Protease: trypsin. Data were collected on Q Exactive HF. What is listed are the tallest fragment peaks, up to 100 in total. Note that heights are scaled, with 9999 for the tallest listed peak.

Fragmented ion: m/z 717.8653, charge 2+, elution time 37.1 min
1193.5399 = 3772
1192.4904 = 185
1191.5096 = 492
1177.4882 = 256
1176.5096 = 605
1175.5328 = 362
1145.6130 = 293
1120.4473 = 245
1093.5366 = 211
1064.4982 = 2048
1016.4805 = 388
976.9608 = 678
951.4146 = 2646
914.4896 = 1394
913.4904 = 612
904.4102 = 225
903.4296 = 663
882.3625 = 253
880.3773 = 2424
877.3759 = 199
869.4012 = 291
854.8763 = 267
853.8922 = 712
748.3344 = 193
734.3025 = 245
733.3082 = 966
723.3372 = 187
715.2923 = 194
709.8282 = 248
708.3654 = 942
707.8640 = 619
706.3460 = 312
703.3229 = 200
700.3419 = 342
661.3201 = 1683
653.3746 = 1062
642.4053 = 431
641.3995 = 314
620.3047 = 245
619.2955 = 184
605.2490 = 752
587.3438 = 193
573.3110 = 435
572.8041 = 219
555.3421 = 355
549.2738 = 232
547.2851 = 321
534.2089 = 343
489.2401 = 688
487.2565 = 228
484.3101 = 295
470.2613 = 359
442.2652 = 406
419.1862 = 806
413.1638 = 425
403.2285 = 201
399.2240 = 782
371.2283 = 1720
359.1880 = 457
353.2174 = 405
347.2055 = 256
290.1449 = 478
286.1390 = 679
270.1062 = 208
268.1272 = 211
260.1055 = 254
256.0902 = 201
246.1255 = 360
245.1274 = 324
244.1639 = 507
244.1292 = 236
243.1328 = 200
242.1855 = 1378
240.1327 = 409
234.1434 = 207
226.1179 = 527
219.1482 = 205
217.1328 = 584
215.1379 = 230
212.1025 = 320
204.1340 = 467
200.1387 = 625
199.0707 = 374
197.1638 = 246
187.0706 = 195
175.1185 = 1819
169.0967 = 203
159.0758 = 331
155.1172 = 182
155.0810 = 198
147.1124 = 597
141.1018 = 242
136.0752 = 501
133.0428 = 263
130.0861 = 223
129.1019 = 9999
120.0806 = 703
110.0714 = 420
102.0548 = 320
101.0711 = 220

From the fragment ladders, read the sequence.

The precursor ion at m/z 717.8653 carries charge 2+, so its neutral mass is 1433.716 Da.

With water plus a proton (19.018) as the starting point, the y ladder from the C-terminus reads:
y1 175.1185: +156.1007 = R
y2 290.1449: +115.0264 = D
y3 419.1862: +129.0413 = E
y4 534.2089: +115.0227 = D
y5 605.2490: +71.0401 = A
y6 733.3082: +128.0592 = Q
y7 880.3773: +147.0691 = F
y8 951.4146: +71.0373 = A
y9 1064.4982: +113.0836 = L/I
y10 1193.5399: +129.0417 = E
MH+ - last y ion: 241.18 = possibly K + L/I (order not shown)

Here is the b series, read from the N-terminus and starting from a proton (1.007):
b2 242.1855: +241.1782 = possibly K + L/I (order not shown)
b3 371.2283: +129.0428 = E
b4 484.3101: +113.0818 = L/I

Sequence with mass gaps: [241.1782]ELAFQADEDR. L = Leu or Ile.

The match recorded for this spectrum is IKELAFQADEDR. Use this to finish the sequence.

241.1782: IK, 241.179 by calculation
Peptide mass: 1433.715 Da (calculated).

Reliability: 99%
Identified fragments:
mz,ion
1193.5399,y10+
951.4146,y8+
880.3773,y7+
1064.4982,y9+
175.1185,y1+
371.2283,b3+
661.3201,y11++
242.1855,b2+
733.3082,y6+
419.1862,y3+
605.2490,y5+
120.0806,imm(F)
1176.5096,y10-NH3+
290.1449,y2+
442.2652,internal KELA
353.2174,b3-H2O+
1175.5328,y10-H2O+
534.2089,y4+
102.0548,imm(E)
484.3101,b4+
101.0711,imm(Q)
715.2923,y6-H2O+